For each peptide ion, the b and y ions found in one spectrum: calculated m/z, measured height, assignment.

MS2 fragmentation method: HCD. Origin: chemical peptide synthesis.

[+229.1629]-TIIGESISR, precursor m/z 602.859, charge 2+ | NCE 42
175.1190 34 y1
262.1510 6 y2
331.2179 100 b1
375.2350 15 y3
444.3019 38 b2
462.2671 37 y4
591.3097 4 y5
648.3311 25 y6
761.4152 79 y7
830.4821 32 b6
874.4993 44 y8

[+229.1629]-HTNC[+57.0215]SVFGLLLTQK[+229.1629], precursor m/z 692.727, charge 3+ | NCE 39
291.6635 14 b3^2
303.1946 4 y3^2
367.2291 11 b1
371.6788 25 b4^2
376.2757 100 y1
415.1949 66 b5^2
464.7290 33 b6^2
468.2768 3 b2
504.3343 46 y2
538.2632 25 b7^2
566.7740 76 b8^2
605.3820 89 y3
623.3160 6 b9^2
718.4661 69 y4
742.3504 8 b4
829.3824 18 b5
831.5501 24 y5
1001.6556 8 y7
1075.5193 7 b7
1132.5406 25 b8
1245.6248 12 b9

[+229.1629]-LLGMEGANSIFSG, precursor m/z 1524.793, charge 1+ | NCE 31
343.2543 42 b1
456.3383 68 b2
513.3598 45 b3
644.4003 68 b4
773.4429 89 b5
830.4644 53 b6
901.5015 70 b7
1015.5444 68 b8
1102.5764 100 b9
1215.6605 53 b10
1362.7289 25 b11

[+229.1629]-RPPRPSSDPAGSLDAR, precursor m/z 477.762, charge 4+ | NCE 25
175.1190 1 y1
246.1561 22 y2
361.1830 5 y3
374.8788 100 b8^3
393.7089 3 y8^2
407.2297 10 b9^3
430.9087 14 b10^3
449.9159 4 b11^3
474.2671 4 y4
478.9265 4 b12^3
554.9636 27 b14^3
561.2991 3 y5
561.8145 14 b8^2
610.3409 1 b9^2
618.3206 14 y6
645.8594 3 b10^2
674.3702 3 b11^2
689.3577 2 y7
717.8862 3 b12^2
786.4105 25 y8

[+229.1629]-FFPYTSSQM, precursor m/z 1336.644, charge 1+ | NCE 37
278.1169 2 y2
377.2386 100 b1
524.3070 70 b2
621.3598 8 b3
784.4232 13 b4
813.3447 3 y7
885.4708 8 b5
972.5028 5 b6
1059.5349 2 b7

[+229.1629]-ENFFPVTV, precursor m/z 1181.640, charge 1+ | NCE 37
219.1339 7 y2
359.2128 41 b1
415.2551 4 y4
473.2557 100 b2
620.3242 92 b3
767.3926 47 b4
864.4453 5 b5
963.5137 2 b6

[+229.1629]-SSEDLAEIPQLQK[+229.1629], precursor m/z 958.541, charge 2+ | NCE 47
317.2022 26 b1
376.2757 25 y1
404.2343 13 b2
504.3343 12 y2
533.2769 14 b3
617.4184 8 y3
648.3038 100 b4
745.4769 2 y4
761.3879 29 b5
832.4250 26 b6
842.5297 9 y5
961.4676 20 b7
1074.5516 2 b8

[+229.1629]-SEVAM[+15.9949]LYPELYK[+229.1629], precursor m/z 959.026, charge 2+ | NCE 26
317.2022 8 b1
376.2757 26 y1
446.2448 20 b2
539.3391 19 y2
545.3132 29 b3
616.3503 23 b4
652.4232 17 y3
763.3857 18 b5
781.4657 2 y4
876.4698 32 b6
878.5185 100 y5
1039.5332 66 b7
1041.5818 36 y6
1154.6659 17 y7
1265.6285 7 b9
1301.7013 10 y8
1372.7384 16 y9
1378.7125 7 b10
1471.8068 6 y10
1541.7759 7 b11
1600.8494 4 y11

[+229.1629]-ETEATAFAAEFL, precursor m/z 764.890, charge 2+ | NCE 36
132.1019 6 y1
279.1703 23 y2
359.2128 3 b1
408.2129 14 y3
460.2605 4 b2
589.3031 11 b3
660.3402 16 b4
761.3879 26 b5
832.4250 100 b6
979.4934 30 b7
1050.5305 19 b8
1121.5676 11 b9
1250.6102 8 b10

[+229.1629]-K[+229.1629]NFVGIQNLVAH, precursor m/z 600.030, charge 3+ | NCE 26
156.0768 100 y1
227.1139 60 y2
326.1823 8 y3
351.2392 2 b2^2
424.7733 5 b3^2
474.3076 11 b4^2
502.8183 4 b5^2
559.3604 15 b6^2
623.3896 23 b7^2
680.4111 63 b8^2
736.9531 87 b9^2
786.4873 73 b10^2
822.0059 85 b11^2
947.6078 3 b4
1117.7134 2 b6